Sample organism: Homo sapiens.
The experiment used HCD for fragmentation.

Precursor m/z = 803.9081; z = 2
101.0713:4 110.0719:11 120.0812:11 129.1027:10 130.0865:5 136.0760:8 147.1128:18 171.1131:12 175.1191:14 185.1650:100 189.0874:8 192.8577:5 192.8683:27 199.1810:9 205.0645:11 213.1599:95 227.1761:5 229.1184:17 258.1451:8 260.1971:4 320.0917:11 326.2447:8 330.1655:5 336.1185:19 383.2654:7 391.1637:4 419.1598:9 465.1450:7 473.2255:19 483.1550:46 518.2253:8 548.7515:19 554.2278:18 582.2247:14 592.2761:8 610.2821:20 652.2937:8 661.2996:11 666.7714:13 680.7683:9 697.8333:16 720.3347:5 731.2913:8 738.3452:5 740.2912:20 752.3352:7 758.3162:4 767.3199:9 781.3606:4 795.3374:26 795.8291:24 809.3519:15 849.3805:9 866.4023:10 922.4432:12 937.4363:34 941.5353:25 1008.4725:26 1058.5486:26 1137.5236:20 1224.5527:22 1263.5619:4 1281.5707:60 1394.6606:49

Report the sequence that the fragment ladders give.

The precursor m/z of 803.9081 at charge 2+ translates to a neutral mass of 1605.802 Da.

The y-ion series, read from the C-terminus, with a start of 19.018 (water plus a proton):
y? 473.2255: +454.2077 = an unread stretch
y? 610.2821: +137.0566 = H
y? 738.3452: +128.0631 = Q
y? 866.4023: +128.0571 = Q
y? 937.4363: +71.0340 = A
y? 1008.4725: +71.0362 = A
y? 1137.5236: +129.0511 = E
y? 1224.5527: +87.0291 = S
y? 1281.5707: +57.0180 = G
y? 1394.6606: +113.0899 = L/I
Last y -> MH+ (whole peptide): 212.15 = a gap that fits L/I + V (order open)

b ladder, starting at 1.007 for a proton, read from the N-terminus:
b2 213.1599: +212.1526 = a gap that fits L/I + V (order open)
b3 326.2447: +113.0848 = L/I
b4 383.2654: +57.0207 = G

Reading, N- to C-terminus: [gap 212.1526]LGSEAAQQH[gap 454.2077] (unresolved stretches are given as masses). Mass does not tell L from I, so L stands for either.

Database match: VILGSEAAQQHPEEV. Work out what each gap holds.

The gap of 212.1526 is VI, calculated 212.152.
The gap of 454.2077 is PEEV, calculated 454.206.
Peptide mass: 1605.800 Da (calculated).

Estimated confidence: 0.99
Peak identities: 473.2255 y4, 610.2821 y5, 738.3452 y6, 866.4023 y7, 937.4363 y8, 1008.4725 y9, 1137.5236 y10, 1224.5527 y11, 1281.5707 y12, 1394.6606 y13, 697.8333 y13++, 213.1599 b2, 326.2447 b3, 383.2654 b4, 229.1184 y2-H2O, 592.2761 y5-H2O, 720.3347 y6-H2O, 849.3805 y7-NH3, 1263.5619 y12-H2O, 185.1650 a2, 171.1131 internal LG, 199.1810 internal IL-CO, 227.1761 internal IL, 258.1451 internal LGS, 101.0713 imm Q, 110.0719 imm H